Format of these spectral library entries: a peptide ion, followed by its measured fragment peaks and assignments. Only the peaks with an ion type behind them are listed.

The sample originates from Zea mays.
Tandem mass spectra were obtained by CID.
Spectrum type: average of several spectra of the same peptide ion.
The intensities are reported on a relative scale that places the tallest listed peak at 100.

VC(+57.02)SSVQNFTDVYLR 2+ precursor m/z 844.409
peak_mz=1429.703 | y=24.3 | ann=y12 13C
peak_mz=1428.694 | y=21.0 | ann=y12
peak_mz=1155.566 | y=100.0 | ann=y9
peak_mz=1027.507 | y=87.4 | ann=y8
peak_mz=922.397 | y=27.7 | ann=b8
peak_mz=914.471 | y=41.8 | ann=y7 13C
peak_mz=913.466 | y=37.6 | ann=y7
peak_mz=766.399 | y=44.9 | ann=y6
peak_mz=665.351 | y=32.8 | ann=y5
peak_mz=661.284 | y=20.8 | ann=b6
peak_mz=550.324 | y=56.5 | ann=y4
peak_mz=451.260 | y=72.8 | ann=y3
peak_mz=416.151 | y=40.9 | ann=b4-H2O
peak_mz=260.104 | y=27.6 | ann=b2
Probability: 99%